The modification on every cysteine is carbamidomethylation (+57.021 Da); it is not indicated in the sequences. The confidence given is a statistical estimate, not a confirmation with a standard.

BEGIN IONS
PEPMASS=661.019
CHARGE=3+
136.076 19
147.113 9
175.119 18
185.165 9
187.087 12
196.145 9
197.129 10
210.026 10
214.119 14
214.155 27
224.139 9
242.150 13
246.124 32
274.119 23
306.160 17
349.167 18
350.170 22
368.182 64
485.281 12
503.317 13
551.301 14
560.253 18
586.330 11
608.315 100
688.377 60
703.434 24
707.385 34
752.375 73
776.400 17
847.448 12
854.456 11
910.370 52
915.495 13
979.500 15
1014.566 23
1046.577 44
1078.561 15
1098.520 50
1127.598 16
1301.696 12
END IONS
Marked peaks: {"175.119": "y1", "551.301": "y4", "608.315": "y5", "707.385": "y6", "854.456": "y7", "1127.598": "b11"}
Proposed peptides:
- EKILEGLTGADFVGFQTR - 90%
Molecular formula: C89H141N23O28
Share of listed intensity explained: 20%
Bonds covered: 5 of 17
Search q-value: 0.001
Protein: Trehalose synthase complex regulatory subunit TSL1 (TSL1, P38427)
Residues: 519-536
Species: Saccharomyces cerevisiae
Measured neutral mass: 1980.035 Da

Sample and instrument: The study covers Chlamydomonas reinhardtii and Saccharomyces cerevisiae. The sample: material: cell lysate; medium: full medium with 2% glucose; extract: GFP-Trap co-immunoprecipitation, on-bead tryptic digest. For digestion, trypsin was used. The instrument was Q Exactive HF. Multiply charged fragments may be listed at their singly charged m/z, since the data were charge-deconvoluted.